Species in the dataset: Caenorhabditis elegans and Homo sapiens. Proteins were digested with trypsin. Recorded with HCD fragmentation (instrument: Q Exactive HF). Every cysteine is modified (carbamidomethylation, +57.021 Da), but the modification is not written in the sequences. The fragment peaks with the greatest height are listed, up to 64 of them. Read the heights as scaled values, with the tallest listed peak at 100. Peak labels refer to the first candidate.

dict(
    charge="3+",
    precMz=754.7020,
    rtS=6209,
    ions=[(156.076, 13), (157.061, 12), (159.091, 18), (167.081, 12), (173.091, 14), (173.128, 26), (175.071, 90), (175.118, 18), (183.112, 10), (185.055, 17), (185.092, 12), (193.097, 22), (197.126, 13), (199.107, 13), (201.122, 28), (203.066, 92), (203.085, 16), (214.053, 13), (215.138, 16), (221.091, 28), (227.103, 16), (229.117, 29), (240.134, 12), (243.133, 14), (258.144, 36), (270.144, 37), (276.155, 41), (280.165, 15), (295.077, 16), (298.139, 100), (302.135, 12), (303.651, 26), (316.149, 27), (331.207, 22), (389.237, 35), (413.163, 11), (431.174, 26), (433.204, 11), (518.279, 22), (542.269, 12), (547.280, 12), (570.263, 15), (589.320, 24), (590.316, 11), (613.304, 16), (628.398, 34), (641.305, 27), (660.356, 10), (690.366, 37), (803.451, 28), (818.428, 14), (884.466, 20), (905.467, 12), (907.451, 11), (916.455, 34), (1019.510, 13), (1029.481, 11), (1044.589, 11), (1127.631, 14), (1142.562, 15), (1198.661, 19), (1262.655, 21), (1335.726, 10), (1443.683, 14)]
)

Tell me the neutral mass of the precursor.
From (m/z − 1.00728) × 3 we get 2261.084 Da.

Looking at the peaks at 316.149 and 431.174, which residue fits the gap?
The two peaks differ by 115.025; this matches aspartate (D), residue mass 115.027.

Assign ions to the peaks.
m/z 276.155: y2+
m/z 389.237: y3+
m/z 518.279: y4+
m/z 589.320: y5+
m/z 690.366: y6+
m/z 803.451: y7+
m/z 1044.589: y9+
m/z 1262.655: y11+
m/z 916.455: y16++
m/z 203.066: b2+
m/z 316.149: b3+
m/z 431.174: b4+
m/z 258.144: y2-H2O+
m/z 1127.631: y10-CH4SO+
m/z 1198.661: y11-CH4SO+
m/z 1335.726: y12-CH4SO+
m/z 884.466: y16-CH4SO++
m/z 907.451: y16-H2O++
m/z 185.055: b2-H2O+
m/z 298.139: b3-H2O+
m/z 413.163: b4-H2O+
m/z 175.071: a2+
m/z 167.081: int(PS-H2O)
m/z 173.091: int(TA)
m/z 173.128: int(SL-CO)
m/z 183.112: int(SL-H2O)
m/z 185.092: int(PS)
m/z 197.126: int(LT-H2O)
m/z 201.122: int(SL)
m/z 215.138: int(LT)
m/z 229.117: int(LD)
m/z 243.133: int(EI)
m/z 302.135: int(TAE)
m/z 433.204: int(PSFT)
m/z 570.263: int(PSFTH)
m/z 641.305: int(PSFTHA)

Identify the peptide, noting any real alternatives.
DSLDPSFTHAM[Oxidation]QLLTAEIEK (secure, 99%)

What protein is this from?
KH domain-containing, RNA-binding, signal transduction-associated protein 1 (KHDRBS1, Q07666, Homo sapiens), residues 112 to 131.

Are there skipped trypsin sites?
None.

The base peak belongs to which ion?
Ion b3-H2O+ is the peak at m/z 298.139: the first 3 residues (DSL), charge 1+ after loss of water.